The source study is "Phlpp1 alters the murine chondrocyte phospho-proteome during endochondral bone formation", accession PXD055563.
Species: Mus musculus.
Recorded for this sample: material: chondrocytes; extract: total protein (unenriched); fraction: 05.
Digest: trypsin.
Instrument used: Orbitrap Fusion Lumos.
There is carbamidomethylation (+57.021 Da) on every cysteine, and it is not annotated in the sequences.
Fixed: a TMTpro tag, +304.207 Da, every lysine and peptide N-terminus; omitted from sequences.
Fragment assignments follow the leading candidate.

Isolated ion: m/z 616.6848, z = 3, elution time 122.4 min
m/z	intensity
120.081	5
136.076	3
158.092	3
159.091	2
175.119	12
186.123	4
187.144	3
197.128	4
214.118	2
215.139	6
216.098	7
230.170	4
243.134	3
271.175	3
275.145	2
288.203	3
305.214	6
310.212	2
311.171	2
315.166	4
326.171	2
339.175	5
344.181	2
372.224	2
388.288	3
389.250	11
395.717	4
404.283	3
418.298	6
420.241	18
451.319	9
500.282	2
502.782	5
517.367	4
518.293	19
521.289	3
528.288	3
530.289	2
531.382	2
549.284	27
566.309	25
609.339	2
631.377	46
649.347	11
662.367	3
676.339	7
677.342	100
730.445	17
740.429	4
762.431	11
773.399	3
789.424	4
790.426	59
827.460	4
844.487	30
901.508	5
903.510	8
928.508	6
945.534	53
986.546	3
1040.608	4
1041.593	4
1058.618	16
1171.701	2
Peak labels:
mz,ion
158.092,y1-NH3
175.119,y1
186.123,y3-H2O^2
187.144,internal LT-CO
197.128,internal LT-H2O
214.118,internal NV
215.139,internal LT
216.098,internal TN
243.134,internal LE
271.175,y2-NH3
288.203,y2
305.214,cleaved tag
315.166,internal TNV
326.171,internal LET-H2O
344.181,internal LET
372.224,y3-NH3
389.250,y3
420.241,b1
500.282,y4-H2O
518.293,y4
521.289,a2
549.284,b2
631.377,y5
649.347,a3
677.342,b3
730.445,y6
762.431,a4
773.399,b4-NH3
790.426,b4
827.460,y7-NH3
844.487,y7
903.510,b5
928.508,y8-NH3
945.534,y8
986.546,b6-H2O
1040.608,y9-H2O
1041.593,y9-NH3
1058.618,y9
1171.701,y10
Peptide candidates:
1. DEQLLTNVLETLR 0.99
Elemental formula: C74[13C]7H139N19[15N]2O27
Calculated monoisotopic mass: 1847.0325 Da
Precursor error: +0.0 ppm
Intensity explained: 82%
Backbone bonds with an ion: 12 of 12
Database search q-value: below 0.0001